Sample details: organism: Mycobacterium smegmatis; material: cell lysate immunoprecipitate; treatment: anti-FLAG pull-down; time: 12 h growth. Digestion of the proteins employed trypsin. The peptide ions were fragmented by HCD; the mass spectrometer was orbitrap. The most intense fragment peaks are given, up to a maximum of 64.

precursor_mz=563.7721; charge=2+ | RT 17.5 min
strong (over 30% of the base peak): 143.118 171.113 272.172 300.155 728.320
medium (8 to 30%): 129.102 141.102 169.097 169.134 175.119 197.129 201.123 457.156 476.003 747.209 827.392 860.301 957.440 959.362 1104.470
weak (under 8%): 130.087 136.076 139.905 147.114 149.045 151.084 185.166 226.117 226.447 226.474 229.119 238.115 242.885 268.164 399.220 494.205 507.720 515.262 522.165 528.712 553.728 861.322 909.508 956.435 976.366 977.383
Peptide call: AVEVPEDDPR 99%
Mods: none; Elemental formula: C47H75N13O19; Cleavages seen: 5 of 9; Observed mass: 1125.530 Da
Explained peaks: y2 at 272.172, y6 at 728.320, b2 at 171.113, b3 at 300.155, a2 at 143.118, int. PEDD at 457.156, y7 at 827.392, int. VP-CO at 169.134, y1 at 175.119, int. VP at 197.129, int. VE-CO at 201.123, y8 13C at 957.440, y8 at 956.435, int. VE at 229.119, b4 at 399.220